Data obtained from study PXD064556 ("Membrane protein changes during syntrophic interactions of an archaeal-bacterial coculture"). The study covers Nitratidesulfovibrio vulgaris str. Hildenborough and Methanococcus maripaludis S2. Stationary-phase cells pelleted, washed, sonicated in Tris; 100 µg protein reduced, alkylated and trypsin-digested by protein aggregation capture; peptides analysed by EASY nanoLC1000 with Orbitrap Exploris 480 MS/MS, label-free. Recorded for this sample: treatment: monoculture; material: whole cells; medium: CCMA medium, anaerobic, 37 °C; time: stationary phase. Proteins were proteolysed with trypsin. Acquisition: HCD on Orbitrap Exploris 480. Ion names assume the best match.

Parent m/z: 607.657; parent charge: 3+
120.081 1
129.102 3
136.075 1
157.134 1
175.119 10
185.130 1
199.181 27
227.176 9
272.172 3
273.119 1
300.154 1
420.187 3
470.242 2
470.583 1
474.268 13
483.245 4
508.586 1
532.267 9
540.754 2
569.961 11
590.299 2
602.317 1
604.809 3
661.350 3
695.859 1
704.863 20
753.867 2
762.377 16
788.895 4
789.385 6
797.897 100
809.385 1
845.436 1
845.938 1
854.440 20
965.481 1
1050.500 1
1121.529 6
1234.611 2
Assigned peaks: 175.119 -> y1; 474.268 -> y4; 809.385 -> y7; 965.481 -> y8; 483.245 -> y8++; 540.754 -> y9++; 604.809 -> y10++; 661.350 -> y11++; 704.863 -> y12++; 762.377 -> y13++; 508.586 -> y13+++; 797.897 -> y14++; 532.267 -> y14+++; 854.440 -> y15++; 569.961 -> y15+++; 227.176 -> b2; 695.859 -> y12-H2O++; 753.867 -> y13-NH3++; 788.895 -> y14-H2O++; 789.385 -> y14-NH3++; 845.436 -> y15-H2O++; 199.181 -> a2; 157.134 -> int(IA-CO); 185.130 -> int(IA); 300.154 -> int(IAD); 136.075 -> Imm-Y; 845.938 -> y15-H2O++ isotope
Best match: IIADSLKDRGYDIGER (confidence 99%)
Backbone bonds with an ion: 11 of 15; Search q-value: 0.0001; Source protein: Global nitrogen regulator NrpR (nrpR, Q6LZL7); Organism: Methanococcus maripaludis; Neutral mass: 1819.949 Da